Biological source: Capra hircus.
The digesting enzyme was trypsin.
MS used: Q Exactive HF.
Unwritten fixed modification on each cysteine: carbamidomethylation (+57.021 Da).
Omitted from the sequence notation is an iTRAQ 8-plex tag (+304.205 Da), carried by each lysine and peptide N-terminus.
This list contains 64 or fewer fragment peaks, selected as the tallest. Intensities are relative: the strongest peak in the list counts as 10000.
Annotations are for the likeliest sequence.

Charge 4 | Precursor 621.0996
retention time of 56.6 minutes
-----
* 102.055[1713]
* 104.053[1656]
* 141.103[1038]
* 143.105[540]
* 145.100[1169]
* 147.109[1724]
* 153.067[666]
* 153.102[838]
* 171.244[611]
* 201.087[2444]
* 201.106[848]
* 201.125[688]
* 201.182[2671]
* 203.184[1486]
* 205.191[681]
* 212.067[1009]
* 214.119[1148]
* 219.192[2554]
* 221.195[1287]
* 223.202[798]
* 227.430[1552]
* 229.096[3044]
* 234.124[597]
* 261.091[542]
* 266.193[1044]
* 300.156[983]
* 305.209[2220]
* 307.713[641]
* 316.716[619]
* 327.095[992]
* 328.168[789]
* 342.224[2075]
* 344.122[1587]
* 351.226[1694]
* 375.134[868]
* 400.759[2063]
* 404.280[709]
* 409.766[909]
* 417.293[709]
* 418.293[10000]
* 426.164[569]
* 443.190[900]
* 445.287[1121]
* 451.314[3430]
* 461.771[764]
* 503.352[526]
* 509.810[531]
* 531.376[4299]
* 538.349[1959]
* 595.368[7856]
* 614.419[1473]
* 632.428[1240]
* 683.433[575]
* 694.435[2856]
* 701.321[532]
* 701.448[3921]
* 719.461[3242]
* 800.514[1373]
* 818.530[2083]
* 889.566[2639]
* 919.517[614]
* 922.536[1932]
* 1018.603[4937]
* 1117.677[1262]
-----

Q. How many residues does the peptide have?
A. The peptide has 18 residues.

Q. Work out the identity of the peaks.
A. 102.055 -> Imm-E, 104.053 -> Imm-M, 201.087 -> AE internal, 214.119 -> VN internal, 300.156 -> VAE internal, 328.168 -> PMV internal, 344.122 -> NND internal, 418.293 -> b1, 443.190 -> VNND internal, 451.314 -> y1, 461.771 -> y6^2, 531.376 -> b2, 538.349 -> y2, 595.368 -> y3, 614.419 -> b3-H2O, 632.428 -> b3, 694.435 -> y4, 701.448 -> b4-H2O, 719.461 -> b4, 800.514 -> b5-H2O, 818.530 -> b5, 889.566 -> b6, 922.536 -> y6, 1018.603 -> b7, 1117.677 -> b8

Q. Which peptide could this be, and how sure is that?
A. LITSVAEVVNNDPMVGSK - near certain, 99%